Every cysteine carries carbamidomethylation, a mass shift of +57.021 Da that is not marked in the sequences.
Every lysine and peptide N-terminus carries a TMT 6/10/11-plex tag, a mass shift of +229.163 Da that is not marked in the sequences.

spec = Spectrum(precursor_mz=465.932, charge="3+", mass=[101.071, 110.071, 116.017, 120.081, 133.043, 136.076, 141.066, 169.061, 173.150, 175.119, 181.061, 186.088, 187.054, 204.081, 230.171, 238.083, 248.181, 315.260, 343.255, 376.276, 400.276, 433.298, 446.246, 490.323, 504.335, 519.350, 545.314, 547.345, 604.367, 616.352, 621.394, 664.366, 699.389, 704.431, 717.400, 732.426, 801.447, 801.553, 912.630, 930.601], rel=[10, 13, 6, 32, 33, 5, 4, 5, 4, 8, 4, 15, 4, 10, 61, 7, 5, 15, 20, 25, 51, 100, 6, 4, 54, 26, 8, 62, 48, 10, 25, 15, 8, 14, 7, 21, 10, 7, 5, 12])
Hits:
1. IGFGQCAGK	0.99
Mods: only the fixed ones
Molecular formula: C56[13C]8H104N14[15N]2O16S
Cleavages seen: 8 of 8
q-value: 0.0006
Species: Homo sapiens
Residues the ladder does not order: none
Assignments: 101.071 -> immonium Q, 120.081 -> immonium F, 133.043 -> immonium C(cam), 186.088 -> internal GQ, 230.171 -> whole tag, 315.260 -> a1, 343.255 -> b1, 376.276 -> y1, 400.276 -> b2, 433.298 -> y2, 504.335 -> y3, 519.350 -> a3, 547.345 -> b3, 604.367 -> b4, 664.366 -> y4, 704.431 -> a5, 732.426 -> b5

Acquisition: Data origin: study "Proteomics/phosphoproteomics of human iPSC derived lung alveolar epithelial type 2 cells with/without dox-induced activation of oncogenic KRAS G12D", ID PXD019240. Organism of origin: Homo sapiens. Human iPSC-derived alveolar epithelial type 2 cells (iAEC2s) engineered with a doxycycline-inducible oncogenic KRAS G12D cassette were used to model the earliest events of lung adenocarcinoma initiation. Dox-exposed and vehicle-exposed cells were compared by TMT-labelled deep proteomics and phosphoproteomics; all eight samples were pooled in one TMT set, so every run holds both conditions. Experimental condition: strain: iPSC line with NKX2-1 GFP and SFTPC tdTomato reporters; material: iPSC-derived alveolar epithelial type 2 cells; genotype: doxycycline-inducible KRAS G12D in AAVS1; extract: whole proteome; tmt mix: doxycycline vs vehicle. Peptides were produced with trypsin as the protease. The instrument was Q Exactive HF-X. The peak lists were processed by MaxQuant, which moves fragments of known charge to their 1+ m/z.